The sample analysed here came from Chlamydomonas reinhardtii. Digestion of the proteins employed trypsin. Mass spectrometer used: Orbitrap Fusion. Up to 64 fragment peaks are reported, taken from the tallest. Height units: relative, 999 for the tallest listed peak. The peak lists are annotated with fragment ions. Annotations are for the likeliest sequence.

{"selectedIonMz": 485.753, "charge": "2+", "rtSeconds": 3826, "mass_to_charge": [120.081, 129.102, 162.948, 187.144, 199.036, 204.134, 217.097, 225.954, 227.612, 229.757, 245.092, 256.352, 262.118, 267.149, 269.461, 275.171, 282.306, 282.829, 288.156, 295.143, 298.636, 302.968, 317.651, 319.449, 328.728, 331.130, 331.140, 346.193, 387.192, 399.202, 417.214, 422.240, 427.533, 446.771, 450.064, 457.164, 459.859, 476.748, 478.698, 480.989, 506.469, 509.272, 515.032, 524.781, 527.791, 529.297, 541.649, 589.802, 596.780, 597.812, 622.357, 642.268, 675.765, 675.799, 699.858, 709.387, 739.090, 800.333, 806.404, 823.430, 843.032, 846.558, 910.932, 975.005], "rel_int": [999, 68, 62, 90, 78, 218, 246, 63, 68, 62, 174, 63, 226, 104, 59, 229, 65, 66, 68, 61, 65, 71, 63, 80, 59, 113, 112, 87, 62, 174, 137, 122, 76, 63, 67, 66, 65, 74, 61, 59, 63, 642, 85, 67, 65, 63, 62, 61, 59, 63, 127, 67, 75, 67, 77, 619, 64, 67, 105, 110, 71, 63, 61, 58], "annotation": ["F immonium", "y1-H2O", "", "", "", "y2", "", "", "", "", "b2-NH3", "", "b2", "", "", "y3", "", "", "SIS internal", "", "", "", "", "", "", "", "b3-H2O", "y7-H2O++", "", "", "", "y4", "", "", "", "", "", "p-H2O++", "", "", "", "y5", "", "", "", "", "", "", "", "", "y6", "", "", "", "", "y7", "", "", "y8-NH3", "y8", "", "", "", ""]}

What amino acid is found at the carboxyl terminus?
Lysine, written K.

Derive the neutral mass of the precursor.
In daltons, 969.491, from (m/z − 1.00728) × 2.

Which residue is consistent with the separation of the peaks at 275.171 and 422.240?
That is a gap of 147.069, so it matches phenylalanine (F) (residue mass 147.068).

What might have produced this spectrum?
FNSISFAGK (confidence 0.99)

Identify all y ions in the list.
y2, y3, y4, y5, y6, y7 and y8.

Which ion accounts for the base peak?
The peak at m/z 120.081 is assigned to F immonium, which represents the immonium ion of phenylalanine.

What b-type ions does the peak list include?
b2.

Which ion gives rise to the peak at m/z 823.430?
m/z: 823.430 | Ion: y8 | Description: the last 8 residues (NSISFAGK), charge 1+